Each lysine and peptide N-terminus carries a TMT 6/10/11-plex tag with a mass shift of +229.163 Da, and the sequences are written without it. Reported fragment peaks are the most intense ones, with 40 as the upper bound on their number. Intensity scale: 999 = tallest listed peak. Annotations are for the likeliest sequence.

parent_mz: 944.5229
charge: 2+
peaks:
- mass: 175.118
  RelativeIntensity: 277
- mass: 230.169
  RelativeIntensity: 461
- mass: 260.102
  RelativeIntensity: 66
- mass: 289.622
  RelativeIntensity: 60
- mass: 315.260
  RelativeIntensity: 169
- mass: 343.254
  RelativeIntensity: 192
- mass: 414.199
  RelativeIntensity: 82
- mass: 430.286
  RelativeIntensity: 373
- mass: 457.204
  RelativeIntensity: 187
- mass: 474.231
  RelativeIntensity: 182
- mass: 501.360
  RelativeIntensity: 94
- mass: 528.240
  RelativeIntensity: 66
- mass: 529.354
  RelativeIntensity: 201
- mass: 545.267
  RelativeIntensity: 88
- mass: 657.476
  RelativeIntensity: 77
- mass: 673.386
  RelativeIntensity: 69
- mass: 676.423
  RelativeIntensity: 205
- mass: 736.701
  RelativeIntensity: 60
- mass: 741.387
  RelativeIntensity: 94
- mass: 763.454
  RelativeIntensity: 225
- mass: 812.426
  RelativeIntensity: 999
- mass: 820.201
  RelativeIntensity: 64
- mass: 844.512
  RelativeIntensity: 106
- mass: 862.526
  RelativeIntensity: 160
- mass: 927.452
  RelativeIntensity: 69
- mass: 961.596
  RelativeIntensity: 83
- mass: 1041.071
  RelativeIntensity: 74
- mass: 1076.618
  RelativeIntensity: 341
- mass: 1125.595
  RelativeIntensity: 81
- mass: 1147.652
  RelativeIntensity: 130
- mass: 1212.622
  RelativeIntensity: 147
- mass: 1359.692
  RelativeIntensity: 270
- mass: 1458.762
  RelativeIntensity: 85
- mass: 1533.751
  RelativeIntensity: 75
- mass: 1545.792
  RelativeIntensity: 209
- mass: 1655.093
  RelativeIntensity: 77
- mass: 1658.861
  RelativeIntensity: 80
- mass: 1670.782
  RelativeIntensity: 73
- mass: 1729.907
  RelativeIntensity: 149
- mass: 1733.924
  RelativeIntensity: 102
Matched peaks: {"y1 +R": 175.118, "y4 +PSD": 474.231, "y5 +A": 545.267, "y7 +PV": 741.387, "y8 +A": 812.426, "y9 +D": 927.452, "y11 +VV": 1125.595, "y12 +S": 1212.622, "y13 +F": 1359.692, "y14 +V": 1458.762, "y15 +S": 1545.792, "b1 +L": 343.254, "b2 +S": 430.286, "b3 +V": 529.354, "b4 +F": 676.423, "b5 +S": 763.454, "b6 +V": 862.526, "b7 +V": 961.596, "b8 +D": 1076.618, "b9 +A": 1147.652, "y4-NH3": 457.204, "y5-NH3": 528.240, "b6-H2O": 844.512, "a1": 315.260, "a3": 501.360, "tag ion": 230.169}
Peptide: LSVFSVVDAPVAPSDR
Estimated probability: 0.99
Alternative assignments: none
Elemental formula: C82[13C]4H139N20[15N]O26
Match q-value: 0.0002
From protein: Presequence protease, mitochondrial (PITRM1, A0A8C0PR27)

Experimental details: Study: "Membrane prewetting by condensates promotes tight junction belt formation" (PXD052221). The analysed material came from Canis lupus familiaris. Sample conditions: strain: MDCK-II. The enzyme used for digestion was trypsin. Measurements were performed with Orbitrap Fusion Lumos as the instrument.